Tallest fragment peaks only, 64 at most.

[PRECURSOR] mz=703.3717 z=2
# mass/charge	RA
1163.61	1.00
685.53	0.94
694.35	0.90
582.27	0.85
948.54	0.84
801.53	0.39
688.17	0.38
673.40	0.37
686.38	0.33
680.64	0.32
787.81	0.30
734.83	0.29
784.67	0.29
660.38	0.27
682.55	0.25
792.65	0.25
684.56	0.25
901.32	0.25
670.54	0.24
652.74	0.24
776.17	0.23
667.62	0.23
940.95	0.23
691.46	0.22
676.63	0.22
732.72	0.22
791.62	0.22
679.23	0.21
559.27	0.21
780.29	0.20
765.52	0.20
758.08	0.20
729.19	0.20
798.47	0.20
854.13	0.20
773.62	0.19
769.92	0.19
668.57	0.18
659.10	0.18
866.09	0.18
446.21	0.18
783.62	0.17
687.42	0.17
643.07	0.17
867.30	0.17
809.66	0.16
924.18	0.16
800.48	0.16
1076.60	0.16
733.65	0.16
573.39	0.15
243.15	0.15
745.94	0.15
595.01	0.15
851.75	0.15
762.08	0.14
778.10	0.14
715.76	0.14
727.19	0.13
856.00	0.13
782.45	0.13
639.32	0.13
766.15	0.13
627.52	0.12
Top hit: IESQFQNLDLAK, 99%
Molecular formula: C62H100N16O21
Calculated monoisotopic mass: 1404.7249 Da
Intensity explained: 30%
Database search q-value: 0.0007
From protein: Putative Lppt protein (MHJ_0368, Q4A9W5)
Taxon: Mesomycoplasma hyopneumoniae
Neutral mass: 1404.729 Da
Marked peaks:
y4+: 446.21
y5+: 559.27
y6+: 673.40
y7+: 801.53
y8+: 948.54
y9+: 1076.60
y10+: 1163.61
y10++: 582.27
b2+: 243.15
prec-H2O++: 694.35

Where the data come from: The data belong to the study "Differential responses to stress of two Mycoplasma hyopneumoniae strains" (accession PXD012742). Organisms in this study: Mesomycoplasma hyopneumoniae J and Mesomycoplasma hyopneumoniae 7448. Conditions of this sample: strain: 7448; treatment: control (no stress). Cleaved with trypsin. Acquisition details: instrument LTQ Orbitrap Elite, fragmentation CID. MS2 resolution: low (0.5 m/z tolerance).